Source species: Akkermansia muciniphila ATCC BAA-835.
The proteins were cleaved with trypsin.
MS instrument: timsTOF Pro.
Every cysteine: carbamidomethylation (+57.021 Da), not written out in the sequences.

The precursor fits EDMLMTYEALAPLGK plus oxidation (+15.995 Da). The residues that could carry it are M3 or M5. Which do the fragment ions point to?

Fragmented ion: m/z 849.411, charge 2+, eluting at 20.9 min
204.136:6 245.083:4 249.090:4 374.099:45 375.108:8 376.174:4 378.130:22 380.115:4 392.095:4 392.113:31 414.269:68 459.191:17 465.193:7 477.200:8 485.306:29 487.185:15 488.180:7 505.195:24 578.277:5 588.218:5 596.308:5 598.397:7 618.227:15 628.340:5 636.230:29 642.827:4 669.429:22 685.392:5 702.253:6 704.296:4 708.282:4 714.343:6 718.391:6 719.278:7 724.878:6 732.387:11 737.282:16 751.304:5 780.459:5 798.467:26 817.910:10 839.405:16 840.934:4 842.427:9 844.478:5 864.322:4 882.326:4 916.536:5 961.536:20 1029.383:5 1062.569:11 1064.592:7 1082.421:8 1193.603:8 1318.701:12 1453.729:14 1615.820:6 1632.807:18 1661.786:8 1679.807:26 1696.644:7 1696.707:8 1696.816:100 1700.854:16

Looking at b3 at 392.113, b4 at 505.195 and y11 at 1193.603, the match is with M3, not with M5. It sits on M3: EDM[Oxidation]LMTYEALAPLGK.

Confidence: near certain, 99%
Matched peaks:
* 204.136 = y2
* 374.099 = b3-H2O
* 392.113 = b3
* 414.269 = y4
* 465.193 = internal TYEA
* 477.200 = a4
* 485.306 = y5
* 487.185 = b4-H2O
* 505.195 = b4
* 598.397 = y6
* 618.227 = b5-H2O
* 636.230 = b5
* 669.429 = y7
* 719.278 = b6-H2O
* 737.282 = b6
* 780.459 = y8-H2O
* 798.467 = y8
* 882.326 = b7-H2O
* 961.536 = y9
* 1029.383 = b8
* 1062.569 = y10
* 1082.421 = b9-H2O
* 1193.603 = y11
* 1453.729 = y13